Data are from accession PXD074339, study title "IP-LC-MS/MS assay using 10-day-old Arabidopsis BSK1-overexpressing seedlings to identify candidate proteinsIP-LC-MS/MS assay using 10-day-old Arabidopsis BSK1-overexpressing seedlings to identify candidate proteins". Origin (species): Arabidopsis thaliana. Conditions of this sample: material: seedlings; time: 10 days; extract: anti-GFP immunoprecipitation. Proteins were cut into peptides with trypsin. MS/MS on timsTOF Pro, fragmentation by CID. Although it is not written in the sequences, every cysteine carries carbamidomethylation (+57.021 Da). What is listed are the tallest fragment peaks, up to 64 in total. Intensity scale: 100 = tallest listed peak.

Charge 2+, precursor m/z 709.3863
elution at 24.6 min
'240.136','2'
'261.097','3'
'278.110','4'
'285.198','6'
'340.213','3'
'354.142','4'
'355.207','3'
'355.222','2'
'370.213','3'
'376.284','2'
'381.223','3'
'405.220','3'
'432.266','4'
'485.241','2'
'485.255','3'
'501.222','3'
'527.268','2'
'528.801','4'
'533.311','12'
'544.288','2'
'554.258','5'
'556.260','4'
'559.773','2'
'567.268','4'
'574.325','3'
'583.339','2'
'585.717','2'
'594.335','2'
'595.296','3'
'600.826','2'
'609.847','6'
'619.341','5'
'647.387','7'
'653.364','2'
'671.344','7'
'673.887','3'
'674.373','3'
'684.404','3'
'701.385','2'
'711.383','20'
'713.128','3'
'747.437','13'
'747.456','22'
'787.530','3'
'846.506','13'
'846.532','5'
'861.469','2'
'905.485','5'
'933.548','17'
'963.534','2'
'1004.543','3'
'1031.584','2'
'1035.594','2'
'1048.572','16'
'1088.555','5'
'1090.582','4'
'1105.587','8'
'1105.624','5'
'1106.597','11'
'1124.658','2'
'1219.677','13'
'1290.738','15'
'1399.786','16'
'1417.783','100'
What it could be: {"AGALGDSVTITREK": 0.99}
Formula: C59H104N18O22; Monoisotopic mass: 1416.7573 Da; Precursor mass error: +0.6 ppm; Intensity explained: 50%; Cleavages seen: 8 of 13; Precursor neutral mass: 1416.758 Da; Order not shown by the fragments: A1-A3, T9-I10, R12-K14
Ion assignments:
'240.136','2' <?>
'261.097','3' <?>
'278.110','4' <?>
'285.198','6' <?>
'340.213','3' <?>
'354.142','4' <?>
'355.207','3' <?>
'355.222','2' <?>
'370.213','3' <b5>
'376.284','2' <?>
'381.223','3' <?>
'405.220','3' <?>
'432.266','4' <y3>
'485.241','2' <b6>
'485.255','3' <?>
'501.222','3' <?>
'527.268','2' <?>
'528.801','4' <?>
'533.311','12' <y4>
'544.288','2' <y10-H2O²⁺>
'554.258','5' <b7-H2O>
'556.260','4' <?>
'559.773','2' <?>
'567.268','4' <?>
'574.325','3' <?>
'583.339','2' <?>
'585.717','2' <?>
'594.335','2' <?>
'595.296','3' <?>
'600.826','2' <?>
'609.847','6' <y11²⁺>
'619.341','5' <?>
'647.387','7' <?>
'653.364','2' <?>
'671.344','7' <b8>
'673.887','3' <?>
'674.373','3' <?>
'684.404','3' <?>
'701.385','2' <?>
'711.383','20' <?>
'713.128','3' <?>
'747.437','13' <y6>
'747.456','22' <?>
'787.530','3' <?>
'846.506','13' <y7>
'846.532','5' <?>
'861.469','2' <?>
'905.485','5' <?>
'933.548','17' <y8>
'963.534','2' <?>
'1004.543','3' <?>
'1031.584','2' <?>
'1035.594','2' <?>
'1048.572','16' <y9>
'1088.555','5' <y10-NH3>
'1090.582','4' <?>
'1105.587','8' <y10>
'1105.624','5' <?>
'1106.597','11' <y10 13C>
'1124.658','2' <?>
'1219.677','13' <?>
'1290.738','15' <?>
'1399.786','16' <?>
'1417.783','100' <precursor>